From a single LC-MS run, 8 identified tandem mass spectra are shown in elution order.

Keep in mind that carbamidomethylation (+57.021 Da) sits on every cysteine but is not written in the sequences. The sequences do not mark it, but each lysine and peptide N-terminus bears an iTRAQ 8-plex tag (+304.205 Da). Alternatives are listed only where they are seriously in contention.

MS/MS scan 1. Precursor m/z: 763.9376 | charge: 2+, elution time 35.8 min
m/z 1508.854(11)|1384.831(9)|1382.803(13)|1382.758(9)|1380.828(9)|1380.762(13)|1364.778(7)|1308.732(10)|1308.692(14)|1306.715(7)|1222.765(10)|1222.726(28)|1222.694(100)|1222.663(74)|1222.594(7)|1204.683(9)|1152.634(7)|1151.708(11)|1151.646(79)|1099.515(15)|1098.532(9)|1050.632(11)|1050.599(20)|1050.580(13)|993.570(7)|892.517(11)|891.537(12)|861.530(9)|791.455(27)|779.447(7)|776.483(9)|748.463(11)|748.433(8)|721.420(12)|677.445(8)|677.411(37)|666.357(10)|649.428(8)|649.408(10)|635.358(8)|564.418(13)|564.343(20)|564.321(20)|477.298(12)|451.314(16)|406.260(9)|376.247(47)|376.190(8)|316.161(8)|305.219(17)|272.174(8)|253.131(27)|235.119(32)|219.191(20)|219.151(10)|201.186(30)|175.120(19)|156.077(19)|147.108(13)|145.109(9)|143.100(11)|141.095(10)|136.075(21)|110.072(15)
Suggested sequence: ATGTLLYGLASR (90%)
Matched peaks:
m/z 1508.854(11) ?|1384.831(9) ?|1382.803(13) ?|1382.758(9) ?|1380.828(9) ?|1380.762(13) ?|1364.778(7) ?|1308.732(10) ?|1308.692(14) ?|1306.715(7) ?|1222.765(10) ?|1222.726(28) ?|1222.694(100) ?|1222.663(74) ?|1222.594(7) ?|1204.683(9) ?|1152.634(7) ?|1151.708(11) ?|1151.646(79) y11|1099.515(15) ?|1098.532(9) ?|1050.632(11) ?|1050.599(20) y10|1050.580(13) ?|993.570(7) y9|892.517(11) y8|891.537(12) ?|861.530(9) b6|791.455(27) ?|779.447(7) y7|776.483(9) ?|748.463(11) b5|748.433(8) ?|721.420(12) ?|677.445(8) ?|677.411(37) ?|666.357(10) y6|649.428(8) ?|649.408(10) ?|635.358(8) b4|564.418(13) ?|564.343(20) ?|564.321(20) ?|477.298(12) b2|451.314(16) ?|406.260(9) ?|376.247(47) b1|376.190(8) ?|316.161(8) y3-NH3|305.219(17) ?|272.174(8) ?|253.131(27) ?|235.119(32) ?|219.191(20) ?|219.151(10) ?|201.186(30) ?|175.120(19) y1|156.077(19) ?|147.108(13) ?|145.109(9) ?|143.100(11) ?|141.095(10) ?|136.075(21) immonium Y|110.072(15) ?

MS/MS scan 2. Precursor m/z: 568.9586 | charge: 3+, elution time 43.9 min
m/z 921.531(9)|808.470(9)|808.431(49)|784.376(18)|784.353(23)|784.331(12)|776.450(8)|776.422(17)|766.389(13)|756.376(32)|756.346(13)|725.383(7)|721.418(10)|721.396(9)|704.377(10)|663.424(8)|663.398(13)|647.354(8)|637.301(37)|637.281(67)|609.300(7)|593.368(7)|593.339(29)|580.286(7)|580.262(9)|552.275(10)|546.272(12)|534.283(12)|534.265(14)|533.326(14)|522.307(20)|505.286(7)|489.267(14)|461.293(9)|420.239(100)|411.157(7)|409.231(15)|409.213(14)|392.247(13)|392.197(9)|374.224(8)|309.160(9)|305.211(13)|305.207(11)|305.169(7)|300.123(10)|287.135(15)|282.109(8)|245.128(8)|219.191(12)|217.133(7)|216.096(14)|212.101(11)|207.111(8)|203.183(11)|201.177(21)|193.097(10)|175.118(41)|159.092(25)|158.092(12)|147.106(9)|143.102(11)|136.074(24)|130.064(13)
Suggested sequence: DCGFLSQALSFR (99%)
Matched peaks:
m/z 921.531(9) y8|808.470(9) ?|808.431(49) y7|784.376(18) ?|784.353(23) b4|784.331(12) ?|776.450(8) ?|776.422(17) ?|766.389(13) ?|756.376(32) ?|756.346(13) ?|725.383(7) ?|721.418(10) ?|721.396(9) y6|704.377(10) y6-NH3|663.424(8) ?|663.398(13) ?|647.354(8) ?|637.301(37) b3|637.281(67) ?|609.300(7) a3|593.368(7) ?|593.339(29) y5|580.286(7) ?|580.262(9) b2|552.275(10) a2|546.272(12) ?|534.283(12) ?|534.265(14) ?|533.326(14) ?|522.307(20) y4|505.286(7) y4-NH3|489.267(14) ?|461.293(9) ?|420.239(100) b1|411.157(7) ?|409.231(15) ?|409.213(14) y3|392.247(13) a1|392.197(9) y3-NH3|374.224(8) ?|309.160(9) ?|305.211(13) tag ion|305.207(11) ?|305.169(7) ?|300.123(10) ?|287.135(15) internal SQA|282.109(8) ?|245.128(8) ?|219.191(12) ?|217.133(7) ?|216.096(14) internal SQ|212.101(11) ?|207.111(8) ?|203.183(11) ?|201.177(21) ?|193.097(10) ?|175.118(41) y1|159.092(25) ?|158.092(12) y1-NH3|147.106(9) ?|143.102(11) ?|136.074(24) ?|130.064(13) ?

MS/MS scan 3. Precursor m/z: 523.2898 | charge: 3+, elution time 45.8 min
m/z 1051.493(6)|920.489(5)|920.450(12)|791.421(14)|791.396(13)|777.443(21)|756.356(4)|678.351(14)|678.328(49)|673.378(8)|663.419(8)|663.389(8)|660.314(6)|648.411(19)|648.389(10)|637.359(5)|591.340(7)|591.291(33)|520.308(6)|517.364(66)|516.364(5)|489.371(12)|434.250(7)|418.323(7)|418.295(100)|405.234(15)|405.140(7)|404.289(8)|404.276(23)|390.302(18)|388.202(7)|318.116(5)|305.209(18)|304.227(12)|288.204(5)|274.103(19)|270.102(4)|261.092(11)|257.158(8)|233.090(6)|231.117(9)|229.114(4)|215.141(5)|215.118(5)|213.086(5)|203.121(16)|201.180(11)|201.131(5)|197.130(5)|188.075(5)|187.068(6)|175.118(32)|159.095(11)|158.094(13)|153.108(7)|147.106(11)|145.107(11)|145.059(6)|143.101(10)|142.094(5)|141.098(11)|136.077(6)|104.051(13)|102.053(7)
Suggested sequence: LVMELSGEMVR (99%)
Matched peaks:
m/z 1051.493(6) y9|920.489(5) ?|920.450(12) y8|791.421(14) ?|791.396(13) y7|777.443(21) b4|756.356(4) ?|678.351(14) ?|678.328(49) y6|673.378(8) ?|663.419(8) ?|663.389(8) ?|660.314(6) y6-H2O|648.411(19) b3|648.389(10) ?|637.359(5) ?|591.340(7) ?|591.291(33) y5|520.308(6) ?|517.364(66) b2|516.364(5) ?|489.371(12) a2|434.250(7) ?|418.323(7) ?|418.295(100) b1|405.234(15) y3|405.140(7) ?|404.289(8) ?|404.276(23) ?|390.302(18) a1|388.202(7) y3-NH3|318.116(5) ?|305.209(18) ?|304.227(12) ?|288.204(5) ?|274.103(19) internal SGE|270.102(4) ?|261.092(11) internal ME|257.158(8) y2-NH3|233.090(6) ?|231.117(9) internal VM|229.114(4) ?|215.141(5) ?|215.118(5) ?|213.086(5) ?|203.121(16) y3^2|201.180(11) ?|201.131(5) ?|197.130(5) ?|188.075(5) ?|187.068(6) ?|175.118(32) y1|159.095(11) ?|158.094(13) y1-NH3|153.108(7) ?|147.106(11) ?|145.107(11) ?|145.059(6) internal SG|143.101(10) ?|142.094(5) ?|141.098(11) ?|136.077(6) ?|104.051(13) immonium M|102.053(7) immonium E

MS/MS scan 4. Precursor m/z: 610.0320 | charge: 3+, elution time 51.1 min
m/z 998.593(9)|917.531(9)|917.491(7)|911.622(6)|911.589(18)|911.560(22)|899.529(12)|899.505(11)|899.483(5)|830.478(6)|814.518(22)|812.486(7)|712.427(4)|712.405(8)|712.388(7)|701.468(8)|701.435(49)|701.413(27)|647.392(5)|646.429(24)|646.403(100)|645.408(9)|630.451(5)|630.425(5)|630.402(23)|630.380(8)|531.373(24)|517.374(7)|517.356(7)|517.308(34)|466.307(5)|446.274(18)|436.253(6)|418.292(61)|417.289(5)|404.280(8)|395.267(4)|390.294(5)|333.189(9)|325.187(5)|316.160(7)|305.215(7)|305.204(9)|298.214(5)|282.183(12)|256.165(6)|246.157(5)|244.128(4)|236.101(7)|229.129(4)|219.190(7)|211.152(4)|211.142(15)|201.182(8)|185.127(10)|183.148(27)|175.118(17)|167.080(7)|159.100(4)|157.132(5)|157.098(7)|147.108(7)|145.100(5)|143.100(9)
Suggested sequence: LLDPSSPLALALSAR (99%)
Matched peaks:
m/z 998.593(9) y10|917.531(9) b6|917.491(7) ?|911.622(6) ?|911.589(18) ?|911.560(22) y9|899.529(12) ?|899.505(11) b6-H2O|899.483(5) ?|830.478(6) b5|814.518(22) y8|812.486(7) b5-H2O|712.427(4) ?|712.405(8) ?|712.388(7) ?|701.468(8) ?|701.435(49) y7|701.413(27) ?|647.392(5) ?|646.429(24) ?|646.403(100) b3|645.408(9) ?|630.451(5) ?|630.425(5) ?|630.402(23) y6|630.380(8) ?|531.373(24) b2|517.374(7) ?|517.356(7) ?|517.308(34) y5|466.307(5) ?|446.274(18) y4|436.253(6) ?|418.292(61) b1|417.289(5) ?|404.280(8) ?|395.267(4) internal PLAL|390.294(5) a1|333.189(9) y3|325.187(5) ?|316.160(7) y3-NH3|305.215(7) ?|305.204(9) ?|298.214(5) internal LAL|282.183(12) ?|256.165(6) internal ALA|246.157(5) y2|244.128(4) ?|236.101(7) ?|229.129(4) y2-NH3|219.190(7) ?|211.152(4) ?|211.142(15) internal PL|201.182(8) ?|185.127(10) internal LA|183.148(27) internal PL-CO|175.118(17) y1|167.080(7) ?|159.100(4) ?|157.132(5) internal LA-CO|157.098(7) ?|147.108(7) ?|145.100(5) ?|143.100(9) ?

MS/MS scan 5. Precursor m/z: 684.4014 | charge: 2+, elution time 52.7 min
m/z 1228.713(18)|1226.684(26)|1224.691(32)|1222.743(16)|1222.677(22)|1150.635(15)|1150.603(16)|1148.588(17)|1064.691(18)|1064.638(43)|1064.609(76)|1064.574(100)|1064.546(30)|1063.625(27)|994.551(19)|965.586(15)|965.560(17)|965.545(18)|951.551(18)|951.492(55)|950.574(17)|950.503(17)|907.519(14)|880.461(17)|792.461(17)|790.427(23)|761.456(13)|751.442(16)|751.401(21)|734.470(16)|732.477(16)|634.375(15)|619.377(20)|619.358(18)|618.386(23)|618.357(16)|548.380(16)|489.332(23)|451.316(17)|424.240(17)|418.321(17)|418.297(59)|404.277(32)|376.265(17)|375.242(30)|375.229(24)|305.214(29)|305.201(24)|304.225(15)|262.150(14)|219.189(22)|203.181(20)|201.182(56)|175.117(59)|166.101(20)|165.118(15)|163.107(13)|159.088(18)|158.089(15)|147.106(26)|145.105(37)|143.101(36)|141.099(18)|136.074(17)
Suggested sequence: LAELFDLSR (90%)
Matched peaks:
m/z 1228.713(18) ?|1226.684(26) ?|1224.691(32) ?|1222.743(16) ?|1222.677(22) ?|1150.635(15) ?|1150.603(16) ?|1148.588(17) ?|1064.691(18) ?|1064.638(43) ?|1064.609(76) ?|1064.574(100) ?|1064.546(30) ?|1063.625(27) ?|994.551(19) ?|965.586(15) ?|965.560(17) ?|965.545(18) ?|951.551(18) ?|951.492(55) ?|950.574(17) ?|950.503(17) y8|907.519(14) ?|880.461(17) ?|792.461(17) ?|790.427(23) ?|761.456(13) ?|751.442(16) ?|751.401(21) ?|734.470(16) ?|732.477(16) ?|634.375(15) ?|619.377(20) ?|619.358(18) ?|618.386(23) b3|618.357(16) ?|548.380(16) ?|489.332(23) b2|451.316(17) ?|424.240(17) ?|418.321(17) ?|418.297(59) b1|404.277(32) ?|376.265(17) ?|375.242(30) ?|375.229(24) y3|305.214(29) tag ion|305.201(24) ?|304.225(15) ?|262.150(14) y2|219.189(22) ?|203.181(20) ?|201.182(56) ?|175.117(59) y1|166.101(20) ?|165.118(15) ?|163.107(13) ?|159.088(18) ?|158.089(15) y1-NH3|147.106(26) ?|145.105(37) ?|143.101(36) ?|141.099(18) ?|136.074(17) ?

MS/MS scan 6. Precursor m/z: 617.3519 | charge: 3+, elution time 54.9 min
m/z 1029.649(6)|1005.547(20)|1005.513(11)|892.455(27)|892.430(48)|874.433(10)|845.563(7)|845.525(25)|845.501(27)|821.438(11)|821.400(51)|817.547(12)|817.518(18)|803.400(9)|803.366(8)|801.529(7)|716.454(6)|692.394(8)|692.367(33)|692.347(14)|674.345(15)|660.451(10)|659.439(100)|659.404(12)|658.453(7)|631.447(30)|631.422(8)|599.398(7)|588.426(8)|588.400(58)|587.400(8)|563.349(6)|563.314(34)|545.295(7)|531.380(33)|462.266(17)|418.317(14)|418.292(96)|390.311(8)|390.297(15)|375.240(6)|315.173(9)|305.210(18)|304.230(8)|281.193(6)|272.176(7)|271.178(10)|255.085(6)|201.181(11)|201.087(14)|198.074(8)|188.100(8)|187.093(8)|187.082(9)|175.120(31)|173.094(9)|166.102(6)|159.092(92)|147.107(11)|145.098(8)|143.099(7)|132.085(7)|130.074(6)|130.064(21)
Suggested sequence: ILGAWLAEETSSLR (99%)
Matched peaks:
m/z 1029.649(6) b7|1005.547(20) ?|1005.513(11) y9|892.455(27) ?|892.430(48) y8|874.433(10) y8-H2O|845.563(7) ?|845.525(25) b5|845.501(27) ?|821.438(11) ?|821.400(51) y7|817.547(12) ?|817.518(18) a5|803.400(9) y7-H2O|803.366(8) ?|801.529(7) ?|716.454(6) ?|692.394(8) ?|692.367(33) y6|692.347(14) ?|674.345(15) y6-H2O|660.451(10) ?|659.439(100) b4|659.404(12) ?|658.453(7) ?|631.447(30) a4|631.422(8) ?|599.398(7) ?|588.426(8) ?|588.400(58) b3|587.400(8) ?|563.349(6) ?|563.314(34) y5|545.295(7) y5-H2O|531.380(33) b2|462.266(17) y4|418.317(14) ?|418.292(96) b1|390.311(8) ?|390.297(15) a1|375.240(6) y3|315.173(9) ?|305.210(18) tag ion|304.230(8) ?|281.193(6) ?|272.176(7) ?|271.178(10) y2-NH3|255.085(6) ?|201.181(11) ?|201.087(14) internal AE|198.074(8) ?|188.100(8) ?|187.093(8) ?|187.082(9) ?|175.120(31) y1|173.094(9) ?|166.102(6) ?|159.092(92) immonium W|147.107(11) ?|145.098(8) ?|143.099(7) ?|132.085(7) ?|130.074(6) ?|130.064(21) ?

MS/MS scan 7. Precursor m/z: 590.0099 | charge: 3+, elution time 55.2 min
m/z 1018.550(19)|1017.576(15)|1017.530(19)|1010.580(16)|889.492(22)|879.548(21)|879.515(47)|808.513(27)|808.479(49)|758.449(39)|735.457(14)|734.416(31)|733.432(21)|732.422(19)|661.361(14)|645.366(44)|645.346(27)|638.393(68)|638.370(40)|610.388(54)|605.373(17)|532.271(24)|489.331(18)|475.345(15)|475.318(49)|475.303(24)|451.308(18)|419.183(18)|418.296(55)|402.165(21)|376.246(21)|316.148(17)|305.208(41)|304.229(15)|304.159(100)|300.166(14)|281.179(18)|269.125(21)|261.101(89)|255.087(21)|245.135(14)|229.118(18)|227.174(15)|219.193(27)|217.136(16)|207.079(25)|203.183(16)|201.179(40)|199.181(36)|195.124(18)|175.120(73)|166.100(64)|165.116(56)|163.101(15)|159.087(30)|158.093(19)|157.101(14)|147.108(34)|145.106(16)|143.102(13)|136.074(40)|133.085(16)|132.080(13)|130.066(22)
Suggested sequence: IGYLGAMLLLDER (90%)
Matched peaks:
m/z 1018.550(19) ?|1017.576(15) ?|1017.530(19) y9|1010.580(16) b7|889.492(22) y7|879.548(21) ?|879.515(47) b6|808.513(27) ?|808.479(49) b5|758.449(39) y6|735.457(14) ?|734.416(31) ?|733.432(21) ?|732.422(19) ?|661.361(14) ?|645.366(44) y5|645.346(27) ?|638.393(68) ?|638.370(40) b3|610.388(54) a3|605.373(17) ?|532.271(24) y4|489.331(18) ?|475.345(15) ?|475.318(49) b2|475.303(24) ?|451.308(18) ?|419.183(18) y3|418.296(55) b1|402.165(21) y3-NH3|376.246(21) ?|316.148(17) ?|305.208(41) ?|304.229(15) ?|304.159(100) y2|300.166(14) ?|281.179(18) ?|269.125(21) ?|261.101(89) ?|255.087(21) ?|245.135(14) ?|229.118(18) ?|227.174(15) ?|219.193(27) ?|217.136(16) ?|207.079(25) ?|203.183(16) ?|201.179(40) ?|199.181(36) ?|195.124(18) ?|175.120(73) y1|166.100(64) ?|165.116(56) ?|163.101(15) ?|159.087(30) ?|158.093(19) y1-NH3|157.101(14) ?|147.108(34) ?|145.106(16) ?|143.102(13) ?|136.074(40) immonium Y|133.085(16) ?|132.080(13) ?|130.066(22) ?

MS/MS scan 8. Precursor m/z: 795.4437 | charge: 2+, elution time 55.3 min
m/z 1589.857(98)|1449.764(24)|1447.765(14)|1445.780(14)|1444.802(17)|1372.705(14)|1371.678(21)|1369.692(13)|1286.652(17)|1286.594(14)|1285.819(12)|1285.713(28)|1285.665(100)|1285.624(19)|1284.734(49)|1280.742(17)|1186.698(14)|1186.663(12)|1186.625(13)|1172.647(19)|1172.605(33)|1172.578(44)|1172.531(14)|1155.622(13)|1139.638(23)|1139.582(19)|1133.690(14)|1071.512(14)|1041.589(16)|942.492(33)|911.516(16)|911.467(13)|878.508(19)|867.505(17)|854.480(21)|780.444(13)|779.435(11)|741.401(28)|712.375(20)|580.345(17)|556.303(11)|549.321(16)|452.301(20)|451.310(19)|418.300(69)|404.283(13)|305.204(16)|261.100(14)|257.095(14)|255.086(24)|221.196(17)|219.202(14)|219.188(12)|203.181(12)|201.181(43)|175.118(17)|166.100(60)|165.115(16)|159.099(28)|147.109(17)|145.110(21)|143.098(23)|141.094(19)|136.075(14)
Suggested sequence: ITEMVYNIFR (90%)
Matched peaks:
m/z 1589.857(98) ?|1449.764(24) ?|1447.765(14) ?|1445.780(14) ?|1444.802(17) ?|1372.705(14) ?|1371.678(21) ?|1369.692(13) ?|1286.652(17) ?|1286.594(14) ?|1285.819(12) ?|1285.713(28) ?|1285.665(100) ?|1285.624(19) ?|1284.734(49) ?|1280.742(17) ?|1186.698(14) ?|1186.663(12) ?|1186.625(13) ?|1172.647(19) ?|1172.605(33) ?|1172.578(44) y9|1172.531(14) ?|1155.622(13) b7|1139.638(23) ?|1139.582(19) ?|1133.690(14) ?|1071.512(14) y8|1041.589(16) ?|942.492(33) y7|911.516(16) ?|911.467(13) ?|878.508(19) b5|867.505(17) ?|854.480(21) ?|780.444(13) ?|779.435(11) b4|741.401(28) ?|712.375(20) y5|580.345(17) ?|556.303(11) ?|549.321(16) y4|452.301(20) ?|451.310(19) ?|418.300(69) b1|404.283(13) ?|305.204(16) ?|261.100(14) ?|257.095(14) ?|255.086(24) ?|221.196(17) ?|219.202(14) ?|219.188(12) ?|203.181(12) ?|201.181(43) ?|175.118(17) y1|166.100(60) ?|165.115(16) ?|159.099(28) ?|147.109(17) ?|145.110(21) ?|143.098(23) ?|141.094(19) ?|136.075(14) immonium Y

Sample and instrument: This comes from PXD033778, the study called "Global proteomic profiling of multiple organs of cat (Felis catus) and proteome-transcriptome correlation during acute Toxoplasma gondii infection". Species of origin: Felis catus. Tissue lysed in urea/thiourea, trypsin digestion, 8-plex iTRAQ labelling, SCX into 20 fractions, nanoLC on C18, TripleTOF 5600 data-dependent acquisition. Conditions of this sample: time: 7 days post-infection. Protein cleavage by trypsin. These spectra were measured on TripleTOF 5600.